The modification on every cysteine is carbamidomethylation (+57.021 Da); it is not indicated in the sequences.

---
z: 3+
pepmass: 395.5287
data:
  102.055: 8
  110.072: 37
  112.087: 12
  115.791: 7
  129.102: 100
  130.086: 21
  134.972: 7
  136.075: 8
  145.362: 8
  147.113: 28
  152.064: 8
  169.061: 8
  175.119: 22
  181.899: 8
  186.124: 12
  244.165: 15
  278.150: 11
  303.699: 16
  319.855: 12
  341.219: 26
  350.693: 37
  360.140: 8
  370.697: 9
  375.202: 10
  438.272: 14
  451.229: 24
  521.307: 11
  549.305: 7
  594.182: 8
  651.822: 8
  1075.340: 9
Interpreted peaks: 102.06 [a1]; 129.10 [y1-H2O]; 130.09 [y1-NH3]; 147.11 [y1]; 169.06 [b2-H2O]; 244.17 [y2]; 341.22 [y3]; 438.27 [y4]; 451.23 [b5-H2O]; 521.31 [y5-H3PO4]
Putative IDs:
1. EGGKPPT[Phospho]PPPK [99%]
Mods: phosphorylation on T7
Calculated mass: 1183.5638 Da
Neutral mass: 1183.564 Da

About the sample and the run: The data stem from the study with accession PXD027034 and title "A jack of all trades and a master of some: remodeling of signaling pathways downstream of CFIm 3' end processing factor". This one is from Homo sapiens. The instrument was Q Exactive HF.